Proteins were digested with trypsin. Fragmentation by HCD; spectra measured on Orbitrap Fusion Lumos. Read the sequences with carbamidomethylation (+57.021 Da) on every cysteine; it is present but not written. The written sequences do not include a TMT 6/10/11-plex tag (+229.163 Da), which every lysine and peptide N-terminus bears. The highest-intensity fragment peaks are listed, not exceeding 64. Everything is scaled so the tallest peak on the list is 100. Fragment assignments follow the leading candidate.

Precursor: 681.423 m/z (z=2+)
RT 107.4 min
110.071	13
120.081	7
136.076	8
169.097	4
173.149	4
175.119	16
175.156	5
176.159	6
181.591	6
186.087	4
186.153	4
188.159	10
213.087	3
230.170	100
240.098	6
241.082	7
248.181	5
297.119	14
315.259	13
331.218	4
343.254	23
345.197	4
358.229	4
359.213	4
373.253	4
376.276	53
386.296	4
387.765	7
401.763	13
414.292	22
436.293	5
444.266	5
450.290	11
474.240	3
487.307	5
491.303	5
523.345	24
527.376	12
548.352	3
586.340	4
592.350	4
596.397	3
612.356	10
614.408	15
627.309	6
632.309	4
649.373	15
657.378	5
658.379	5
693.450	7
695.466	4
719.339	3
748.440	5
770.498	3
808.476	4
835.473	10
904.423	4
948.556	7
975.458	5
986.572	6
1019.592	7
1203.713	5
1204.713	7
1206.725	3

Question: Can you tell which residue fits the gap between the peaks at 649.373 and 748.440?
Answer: The residue matching the gap of 99.067 is valine (V), residue mass 99.068.

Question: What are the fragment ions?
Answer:
m/z 230.170: whole tag
m/z 376.276: y1
m/z 343.254: b1
m/z 414.292: b2
m/z 614.408: b4
m/z 649.373: y4
m/z 315.259: a1
m/z 527.376: b3
m/z 835.473: y6
m/z 948.556: y7
m/z 1019.592: y8
m/z 986.572: b8
m/z 748.440: y5
m/z 491.303: y2
m/z 386.296: a2
m/z 592.350: y3
m/z 695.466: b5-H2O
m/z 596.397: b4-H2O
m/z 770.498: b6

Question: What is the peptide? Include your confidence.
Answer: LALSVGTDK
Match confidence: 99%
Could also be: nothing close

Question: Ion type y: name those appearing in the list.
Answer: y1, y2, y3, y4, y5, y6, y7 and y8.